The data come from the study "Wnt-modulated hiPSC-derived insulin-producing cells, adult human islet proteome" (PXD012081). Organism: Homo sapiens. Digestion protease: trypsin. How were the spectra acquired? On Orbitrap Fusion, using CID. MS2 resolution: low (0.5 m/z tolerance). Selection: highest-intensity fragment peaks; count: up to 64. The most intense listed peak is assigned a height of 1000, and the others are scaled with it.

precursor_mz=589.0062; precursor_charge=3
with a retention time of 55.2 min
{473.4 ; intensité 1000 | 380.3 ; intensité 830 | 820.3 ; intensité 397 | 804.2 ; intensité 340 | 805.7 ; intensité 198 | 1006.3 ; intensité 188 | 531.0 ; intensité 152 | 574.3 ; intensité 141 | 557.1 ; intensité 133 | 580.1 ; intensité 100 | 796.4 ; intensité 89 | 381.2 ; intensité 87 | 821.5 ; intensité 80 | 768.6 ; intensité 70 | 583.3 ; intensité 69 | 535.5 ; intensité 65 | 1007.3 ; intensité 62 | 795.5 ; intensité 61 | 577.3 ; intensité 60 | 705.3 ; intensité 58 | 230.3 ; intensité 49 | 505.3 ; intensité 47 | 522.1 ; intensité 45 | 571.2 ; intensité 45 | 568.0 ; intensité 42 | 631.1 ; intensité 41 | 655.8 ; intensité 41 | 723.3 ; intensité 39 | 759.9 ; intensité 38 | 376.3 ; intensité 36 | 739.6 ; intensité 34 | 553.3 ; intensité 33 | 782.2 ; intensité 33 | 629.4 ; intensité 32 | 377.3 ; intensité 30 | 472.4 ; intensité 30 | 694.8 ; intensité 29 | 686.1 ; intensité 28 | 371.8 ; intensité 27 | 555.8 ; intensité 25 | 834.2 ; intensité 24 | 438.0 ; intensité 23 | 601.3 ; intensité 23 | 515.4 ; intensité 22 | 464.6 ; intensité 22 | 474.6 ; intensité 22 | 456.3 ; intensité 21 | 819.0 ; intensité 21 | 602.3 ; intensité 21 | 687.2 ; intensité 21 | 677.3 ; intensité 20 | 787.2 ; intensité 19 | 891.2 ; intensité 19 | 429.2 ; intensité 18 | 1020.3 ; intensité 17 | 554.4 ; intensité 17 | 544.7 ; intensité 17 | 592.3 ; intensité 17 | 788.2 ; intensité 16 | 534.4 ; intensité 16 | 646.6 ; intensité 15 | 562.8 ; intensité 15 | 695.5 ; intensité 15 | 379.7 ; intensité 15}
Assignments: y4 2+ at 380.3, y6 2+ at 473.4, b2 at 505.3, y7 2+ at 531.0, b3-H2O at 574.3, y10 2+ at 694.8, b4 at 705.3, b10 2+ at 796.4, b5 at 820.3, b5 iso1 at 821.5, b7 at 1006.3, b7 iso1 at 1007.3
Best hit: (+229.16)-FQSLN(+0.98)ADINK(+229.16)R (confidence 0.99)
Calculated monoisotopic mass: 1763.9936 Da | Share of listed intensity explained: 57% | Backbone bonds with an ion: 6 of 10 | Protein: Leukocyte elastase inhibitor (SERPINB1, P30740) | Order taken from the database: S3-L4, A6-D7, I8-K10